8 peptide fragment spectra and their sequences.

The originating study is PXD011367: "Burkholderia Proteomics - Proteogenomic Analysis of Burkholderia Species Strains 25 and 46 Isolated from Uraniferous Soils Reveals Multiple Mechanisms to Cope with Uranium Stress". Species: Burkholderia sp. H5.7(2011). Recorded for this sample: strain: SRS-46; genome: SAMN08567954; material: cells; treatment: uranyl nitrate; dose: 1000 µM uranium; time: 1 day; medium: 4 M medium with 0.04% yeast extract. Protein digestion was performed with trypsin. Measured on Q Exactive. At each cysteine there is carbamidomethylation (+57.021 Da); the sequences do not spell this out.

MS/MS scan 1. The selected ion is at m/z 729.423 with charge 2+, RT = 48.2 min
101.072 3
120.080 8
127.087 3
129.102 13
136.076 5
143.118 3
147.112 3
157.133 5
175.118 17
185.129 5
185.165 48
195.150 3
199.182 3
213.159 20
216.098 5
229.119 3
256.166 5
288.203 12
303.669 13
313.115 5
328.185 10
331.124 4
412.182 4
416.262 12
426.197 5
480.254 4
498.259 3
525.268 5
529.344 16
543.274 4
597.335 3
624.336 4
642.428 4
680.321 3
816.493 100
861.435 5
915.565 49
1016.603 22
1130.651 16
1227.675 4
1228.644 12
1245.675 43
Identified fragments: 175.12 [y1 +R]; 288.20 [y2 +L]; 416.26 [y3 +Q]; 529.34 [y4 +L]; 642.43 [y5 +I]; 816.49 [y7 +SS]; 915.57 [y8 +V]; 1016.60 [y9 +T]; 1130.65 [y10 +N]; 1245.68 [y11 +D]; 213.16 [b2 +VL]; 328.19 [b3 +D]; 543.27 [b5 +NT]; 1227.68 [y11-H2O]; 1228.64 [y11-NH3]; 195.15 [b2-H2O]; 525.27 [b5-H2O]; 624.34 [b6-H2O]; 185.17 [a2]; 216.10 [NT internal]; 229.12 [LD internal]; 313.12 [DNT-H2O internal]; 331.12 [DNT internal]; 101.07 [immonium Q]
Potential peptides:
1) VLDNTVSSILQLR [0.99]

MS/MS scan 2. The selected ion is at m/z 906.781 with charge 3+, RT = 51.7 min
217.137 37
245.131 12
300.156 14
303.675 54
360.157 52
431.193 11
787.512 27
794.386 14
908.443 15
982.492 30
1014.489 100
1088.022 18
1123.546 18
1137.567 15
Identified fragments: 908.44 [y16++]; 1014.49 [y18++ +PD]; 1088.02 [y19++ +F]; 1123.55 [y20++ +A]; 245.13 [b2 +ML]; 360.16 [b3 +D]; 982.49 [y18-CH4SO++]; 217.14 [a2]; 300.16 [DLA internal]; 431.19 [AFPD internal]
Potential peptides:
1) MLDLAFPDDIAEQLGM(ox)NPSKNQVR [0.90]

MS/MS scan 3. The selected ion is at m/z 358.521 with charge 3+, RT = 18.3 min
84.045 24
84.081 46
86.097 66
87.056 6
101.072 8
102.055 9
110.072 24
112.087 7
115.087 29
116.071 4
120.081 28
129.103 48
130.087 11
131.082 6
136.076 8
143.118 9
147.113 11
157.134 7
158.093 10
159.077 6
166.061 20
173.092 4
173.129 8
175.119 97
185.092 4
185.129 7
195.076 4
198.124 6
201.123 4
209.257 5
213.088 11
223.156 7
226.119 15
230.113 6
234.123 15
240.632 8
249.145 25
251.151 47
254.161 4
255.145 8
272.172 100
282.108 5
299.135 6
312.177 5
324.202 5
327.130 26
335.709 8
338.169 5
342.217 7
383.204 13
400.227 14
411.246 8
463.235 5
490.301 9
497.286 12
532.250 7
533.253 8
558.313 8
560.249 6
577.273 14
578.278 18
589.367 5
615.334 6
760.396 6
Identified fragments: 175.12 [y1 +R]; 272.17 [y2 +P]; 400.23 [y3 +Q]; 497.29 [y4 +P]; 249.15 [y4++]; 251.15 [b2 +IH]; 463.24 [b4 +PD]; 577.27 [b5 +N]; 158.09 [y1-NH3]; 254.16 [y2-H2O]; 255.15 [y2-NH3]; 383.20 [y3-NH3]; 240.63 [y4-NH3++]; 560.25 [b5-NH3]; 223.16 [a2]; 185.09 [PD-CO internal]; 198.12 [PQ-CO internal]; 213.09 [PD internal]; 226.12 [PQ internal]; 327.13 [PDN internal]; 84.05 [immonium Q-NH3]; 86.10 [immonium L/I]; 87.06 [immonium N]; 101.07 [immonium Q]; 110.07 [immonium H]; 112.09 [immonium R-NH3]
Potential peptides:
1) IHPDNPQPR [0.99]

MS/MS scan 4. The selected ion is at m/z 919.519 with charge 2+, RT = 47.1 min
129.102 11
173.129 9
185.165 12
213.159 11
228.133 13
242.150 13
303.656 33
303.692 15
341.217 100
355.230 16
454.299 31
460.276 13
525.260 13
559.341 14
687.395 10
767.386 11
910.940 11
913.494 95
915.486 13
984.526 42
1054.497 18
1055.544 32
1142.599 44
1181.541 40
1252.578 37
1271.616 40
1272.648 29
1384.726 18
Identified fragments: 460.28 [y4]; 559.34 [y5 +V]; 687.40 [y7 +GA]; 913.49 [y9 +PE]; 984.53 [y10 +A]; 1142.60 [y12 +SA]; 1384.73 [y14 +LE]; 213.16 [b2 +LV]; 341.22 [b3 +Q]; 454.30 [b4 +L]; 129.10 [y1-H2O]; 185.17 [a2]; 228.13 [VQ internal]; 242.15 [QL internal]; 355.23 [QLL internal]; 525.26 [PEGAVA internal]
Potential peptides:
1) LVQLLESAAPEGAVAELK [0.99]

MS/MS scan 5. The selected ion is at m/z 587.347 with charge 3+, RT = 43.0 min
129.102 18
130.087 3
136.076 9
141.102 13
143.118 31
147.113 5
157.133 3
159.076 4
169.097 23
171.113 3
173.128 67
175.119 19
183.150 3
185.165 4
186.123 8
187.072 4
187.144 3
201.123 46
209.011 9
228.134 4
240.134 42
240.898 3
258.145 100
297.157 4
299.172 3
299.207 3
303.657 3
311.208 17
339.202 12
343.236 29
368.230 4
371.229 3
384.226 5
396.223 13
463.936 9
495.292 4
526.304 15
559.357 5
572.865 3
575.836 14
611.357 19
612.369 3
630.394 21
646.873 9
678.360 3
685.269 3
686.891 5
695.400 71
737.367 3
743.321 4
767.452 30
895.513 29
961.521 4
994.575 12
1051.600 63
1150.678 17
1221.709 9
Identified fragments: 175.12 [y1 +R]; 559.36 [y5]; 630.39 [y6 +A]; 767.45 [y7 +H]; 384.23 [y7++]; 895.51 [y8 +Q]; 994.58 [y9 +V]; 1051.60 [y10 +G]; 526.30 [y10++]; 1150.68 [y11 +V]; 575.84 [y11++]; 1221.71 [y12 +A]; 611.36 [y12++]; 646.87 [y13++ +A]; 695.40 [y14++ +P]; 201.12 [b2 +SL]; 258.15 [b3 +G]; 371.23 [b4 +I]; 686.89 [y14-NH3++]; 240.13 [b3-H2O]; 173.13 [a2]; 343.24 [a4]; 141.10 [PA-CO internal]; 143.12 [LG-CO internal]; 159.08 [AS internal]; 169.10 [PA internal]; 171.11 [LG internal]; 228.13 [VQ internal]; 299.17 [AAVG internal]; 339.20 [GIPA internal]; 396.22 [PAAVG internal]; 495.29 [PAAVGV internal]
Potential peptides:
1) SLGIPAAVGVQHASALIR [0.99]

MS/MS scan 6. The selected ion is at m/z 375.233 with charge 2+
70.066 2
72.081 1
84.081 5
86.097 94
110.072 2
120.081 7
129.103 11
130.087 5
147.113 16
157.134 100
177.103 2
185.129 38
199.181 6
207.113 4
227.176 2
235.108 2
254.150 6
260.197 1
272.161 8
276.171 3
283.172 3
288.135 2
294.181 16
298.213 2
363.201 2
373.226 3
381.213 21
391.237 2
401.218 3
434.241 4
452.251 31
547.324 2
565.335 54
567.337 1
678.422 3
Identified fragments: 147.11 [y1 +K]; 294.18 [y2 +F]; 381.21 [y3 +S]; 452.25 [y4 +A]; 565.34 [y5 +L]; 283.17 [y5++]; 678.42 [y6 +L]; 185.13 [b2 +AL]; 298.21 [b3 +L]; 129.10 [y1-H2O]; 130.09 [y1-NH3]; 276.17 [y2-H2O]; 363.20 [y3-H2O]; 434.24 [y4-H2O]; 547.32 [y5-H2O]; 157.13 [a2]; 199.18 [LL-CO internal]; 207.11 [SF-CO internal]; 227.18 [LL internal]; 235.11 [SF internal]; 254.15 [LAS-H2O internal]; 272.16 [LAS internal]; 84.08 [immonium K-NH3]; 86.10 [immonium L/I]; 120.08 [immonium F]
Potential peptides:
1) ALLASFK [0.99]

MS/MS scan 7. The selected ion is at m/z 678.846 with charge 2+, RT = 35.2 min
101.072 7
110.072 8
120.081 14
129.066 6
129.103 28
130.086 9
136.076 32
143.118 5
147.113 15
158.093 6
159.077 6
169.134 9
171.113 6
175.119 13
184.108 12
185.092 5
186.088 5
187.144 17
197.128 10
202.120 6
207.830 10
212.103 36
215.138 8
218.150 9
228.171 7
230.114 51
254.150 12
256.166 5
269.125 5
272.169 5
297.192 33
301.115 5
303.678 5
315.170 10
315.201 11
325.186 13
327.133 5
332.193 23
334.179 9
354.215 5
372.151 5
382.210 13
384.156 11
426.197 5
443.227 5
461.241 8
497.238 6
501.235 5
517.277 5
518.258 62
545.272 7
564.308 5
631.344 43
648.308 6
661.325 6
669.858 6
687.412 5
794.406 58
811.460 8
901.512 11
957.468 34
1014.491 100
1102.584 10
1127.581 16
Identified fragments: 147.11 [y1 +K]; 218.15 [y2 +A]; 332.19 [y3 +N]; 518.26 [y5 +GE]; 631.34 [y6 +I]; 794.41 [y7 +Y]; 957.47 [y8 +Y]; 1014.49 [y9 +G]; 1127.58 [y10 +L]; 129.07 [b2 +AG]; 230.11 [b3 +T]; 129.10 [y1-H2O]; 130.09 [y1-NH3]; 315.17 [y3-NH3]; 443.23 [y4-H2O]; 501.24 [y5-NH3]; 212.10 [b3-H2O]; 325.19 [b4-H2O]; 382.21 [b5-H2O]; 545.27 [b6-H2O]; 101.07 [a2]; 202.12 [a3]; 143.12 [LG-CO internal]; 158.09 [NA-CO internal]; 159.08 [GT internal]; 171.11 [LG internal]; 186.09 [NA internal]; 187.14 [TL-CO internal]; 197.13 [TL-H2O internal]; 215.14 [TL internal]; 301.12 [GEN internal]; 327.13 [YY internal]; 334.18 [LGY internal]; 372.15 [GENA internal]; 384.16 [GYY internal]; 497.24 [LGYY internal]; 136.08 [immonium Y]
Potential peptides:
1) AGTLGYYIGENAK [0.99]

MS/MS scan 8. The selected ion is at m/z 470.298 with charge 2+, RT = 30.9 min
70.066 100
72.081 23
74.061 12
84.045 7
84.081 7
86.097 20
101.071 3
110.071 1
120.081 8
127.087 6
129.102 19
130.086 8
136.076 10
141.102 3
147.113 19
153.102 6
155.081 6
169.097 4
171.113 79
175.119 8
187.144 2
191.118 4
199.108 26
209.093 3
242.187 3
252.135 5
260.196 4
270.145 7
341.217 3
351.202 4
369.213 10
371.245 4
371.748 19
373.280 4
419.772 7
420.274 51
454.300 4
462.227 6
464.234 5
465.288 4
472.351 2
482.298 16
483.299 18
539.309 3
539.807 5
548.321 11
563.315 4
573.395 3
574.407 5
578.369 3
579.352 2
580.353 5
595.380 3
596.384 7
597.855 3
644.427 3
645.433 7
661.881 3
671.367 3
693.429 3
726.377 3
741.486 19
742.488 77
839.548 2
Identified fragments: 147.11 [y1 +K]; 260.20 [y2 +I]; 373.28 [y3 +L]; 472.35 [y4 +V]; 573.40 [y5 +T]; 644.43 [y6 +A]; 741.49 [y7 +P]; 371.25 [y7++]; 419.77 [y8++ +P]; 199.11 [b2 +TP]; 129.10 [y1-H2O]; 130.09 [y1-NH3]; 242.19 [y2-H2O]; 74.06 [a1]; 171.11 [a2]; 141.10 [PA-CO internal]; 169.10 [PA internal]; 252.14 [PAT-H2O internal]; 270.15 [PAT internal]; 369.21 [PATV internal]; 482.30 [PATVL internal]; 579.35 [PPATVL internal]; 595.38 [PATVLI internal]; 70.07 [immonium P]; 72.08 [immonium V]; 84.08 [immonium K-NH3]; 86.10 [immonium L/I]
Potential peptides:
1) TPPATVLIK [0.99]